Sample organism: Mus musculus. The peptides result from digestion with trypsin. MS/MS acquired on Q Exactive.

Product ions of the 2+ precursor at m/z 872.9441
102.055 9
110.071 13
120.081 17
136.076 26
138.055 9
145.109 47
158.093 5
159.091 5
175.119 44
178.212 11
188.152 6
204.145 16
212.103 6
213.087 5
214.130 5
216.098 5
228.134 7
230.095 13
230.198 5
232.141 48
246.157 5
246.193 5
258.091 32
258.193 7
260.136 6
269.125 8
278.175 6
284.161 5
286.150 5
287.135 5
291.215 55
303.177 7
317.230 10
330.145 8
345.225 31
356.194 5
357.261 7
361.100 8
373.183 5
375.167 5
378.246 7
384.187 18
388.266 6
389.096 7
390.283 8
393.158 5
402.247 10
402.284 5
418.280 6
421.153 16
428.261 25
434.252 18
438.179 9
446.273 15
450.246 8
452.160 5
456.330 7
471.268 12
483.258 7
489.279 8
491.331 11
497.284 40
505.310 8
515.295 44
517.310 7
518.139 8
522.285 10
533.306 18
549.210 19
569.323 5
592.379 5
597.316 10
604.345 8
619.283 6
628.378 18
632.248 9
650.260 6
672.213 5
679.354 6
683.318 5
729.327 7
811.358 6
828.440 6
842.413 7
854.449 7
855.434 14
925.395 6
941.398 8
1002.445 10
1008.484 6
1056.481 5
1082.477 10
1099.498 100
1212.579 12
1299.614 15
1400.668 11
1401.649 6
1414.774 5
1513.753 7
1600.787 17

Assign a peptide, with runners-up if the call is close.
[iTRAQ4plex]-SLTSLPC[Carbamidomethyl]YQTFQR
Confidence: 99%

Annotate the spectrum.
imm F	120.08
imm Y	136.08
tag ion	145.11
y1-NH3	158.09
y1	175.12
a1	204.15
internal PC[Carbamidomethyl]-CO	230.10
b1	232.14
internal PC[Carbamidomethyl]	258.09
y2-NH3	286.15
y2	303.18
a2	317.23
b2	345.23
a3	418.28
internal PC[Carbamidomethyl]Y	421.15
b3-H2O	428.26
b3	446.27
y3	450.25
internal C[Carbamidomethyl]YQ	452.16
a4	505.31
b4-H2O	515.30
b4	533.31
internal PC[Carbamidomethyl]YQ	549.21
b5-H2O	628.38
internal PC[Carbamidomethyl]YQT	650.26
y5	679.35
y6	842.41
y7	1002.45
y8-NH3	1082.48
y8	1099.50
y9	1212.58
y10	1299.61
y11	1400.67
y12	1513.75

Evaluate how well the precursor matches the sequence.
The m/z should be 872.9441 in theory, so the error is 0.0 ppm.

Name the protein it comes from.
Membrane frizzled-related protein (Mfrp, Q8K480), residues 511 to 523.

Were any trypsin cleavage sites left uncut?
There are none.